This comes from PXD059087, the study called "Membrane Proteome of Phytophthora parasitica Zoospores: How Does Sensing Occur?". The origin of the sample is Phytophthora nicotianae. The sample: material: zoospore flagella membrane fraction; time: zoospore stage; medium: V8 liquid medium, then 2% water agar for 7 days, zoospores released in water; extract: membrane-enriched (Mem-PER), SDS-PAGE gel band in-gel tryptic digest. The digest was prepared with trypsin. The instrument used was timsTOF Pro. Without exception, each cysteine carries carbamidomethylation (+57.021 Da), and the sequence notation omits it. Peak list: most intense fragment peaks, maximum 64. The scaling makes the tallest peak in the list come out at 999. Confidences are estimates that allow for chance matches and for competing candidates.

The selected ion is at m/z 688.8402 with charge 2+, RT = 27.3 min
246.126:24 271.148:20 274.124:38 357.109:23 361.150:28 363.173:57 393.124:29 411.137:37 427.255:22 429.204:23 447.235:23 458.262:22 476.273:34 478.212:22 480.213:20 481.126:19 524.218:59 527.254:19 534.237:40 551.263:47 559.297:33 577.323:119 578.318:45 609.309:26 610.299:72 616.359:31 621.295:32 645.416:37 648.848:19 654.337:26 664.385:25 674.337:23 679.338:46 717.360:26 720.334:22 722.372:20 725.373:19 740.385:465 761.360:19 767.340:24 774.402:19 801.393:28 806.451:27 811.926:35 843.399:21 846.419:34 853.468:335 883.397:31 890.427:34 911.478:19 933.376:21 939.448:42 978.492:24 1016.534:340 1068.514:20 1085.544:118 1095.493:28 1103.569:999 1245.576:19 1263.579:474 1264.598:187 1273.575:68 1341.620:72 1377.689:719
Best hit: LCSYLYTISEK (99%)
Modifications: only the fixed ones
Formula: C62H97N13O20S
Share of listed intensity explained: 59%
Cleavages seen: 7 of 10
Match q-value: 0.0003
Precursor neutral mass: 1375.666 Da
Fragment matches:
* 246.126 = a2
* 274.124 = b2
* 361.150 = b3
* 393.124 = CSY-H2O internal
* 411.137 = CSY internal
* 458.262 = y4-H2O
* 476.273 = y4
* 524.218 = b4
* 527.254 = SYLY internal
* 577.323 = y5
* 722.372 = y6-H2O
* 740.385 = y6
* 853.468 = y7
* 883.397 = b7-H2O
* 1016.534 = y8
* 1085.544 = y9-H2O
* 1103.569 = y9
* 1245.576 = y10-H2O
* 1263.579 = y10